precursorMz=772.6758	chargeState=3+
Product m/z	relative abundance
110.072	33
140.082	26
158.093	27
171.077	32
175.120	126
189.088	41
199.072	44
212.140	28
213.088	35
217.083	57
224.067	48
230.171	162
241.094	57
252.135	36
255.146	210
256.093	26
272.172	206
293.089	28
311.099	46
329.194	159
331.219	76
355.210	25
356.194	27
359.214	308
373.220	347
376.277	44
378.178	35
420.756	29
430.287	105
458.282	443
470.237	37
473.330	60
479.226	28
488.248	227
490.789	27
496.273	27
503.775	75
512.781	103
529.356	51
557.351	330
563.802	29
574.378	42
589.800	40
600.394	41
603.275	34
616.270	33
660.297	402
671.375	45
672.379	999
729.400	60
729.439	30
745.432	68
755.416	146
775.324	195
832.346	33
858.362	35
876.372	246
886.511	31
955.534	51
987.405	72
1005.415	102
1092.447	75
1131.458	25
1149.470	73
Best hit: [TMT6plex]-EVVDTLS[Phospho]NGSETDGDDTPR
Confidence in the match: 95%
Also possible: [TMT6plex]-EVVDT[Phospho]LSNGSETDGDDTPR (confidence 5%)
Mods: a TMT 6/10/11-plex tag on the N-terminus and phosphorylation on S7
Elemental formula: C87[13C]4H148N24[15N]O43P
Intensity explained: 79%
Interpreted peaks under the best match:
- y(1)-17, 158.093
- y(1), 175.120
- int. DT-28, 189.088
- int. DT-18, 199.072
- int. DT, 217.083
- whole tag, 230.171
- y(2)-17, 255.146
- y(2), 272.172
- a(1), 331.219
- y(3)-18, 355.210
- y(3)-17, 356.194
- b(1), 359.214
- y(3), 373.220
- a(2), 430.287
- b(2), 458.282
- y(4)-18, 470.237
- y(4), 488.248
- a(3), 529.356
- b(3), 557.351
- y(5), 603.275
- y(6), 660.297
- b(4), 672.379
- b(5)-18, 755.416
- y(7), 775.324
- y(8)-18, 858.362
- y(8), 876.372
- b(6), 886.511
- b(7)-98, 955.534
- y(9)-18, 987.405
- y(9), 1005.415
- y(10), 1092.447
- y(11)-18, 1131.458
- y(11), 1149.470

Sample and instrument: Biological source: Mus musculus. The study examines signaling changes underlying beta-cell dysfunction in obese diabetic db/db mice and their recovery toward a normal phenotype when moved from a hyperglycemic to a euglycemic environment. Pancreatic islets from db/db and wild-type mice were profiled by TMT-based quantitative phosphoproteomics and sialylated N-glycopeptide proteomics. Islet proteins digested, TMT labeled, sequential TiO2 enrichment of phosphopeptides and formerly sialylated N-linked glycopeptides; LC-MS/MS on Orbitrap Fusion Lumos and Q Exactive HF. Conditions of this sample: strain: C57BL/6J; material: pancreatic islets.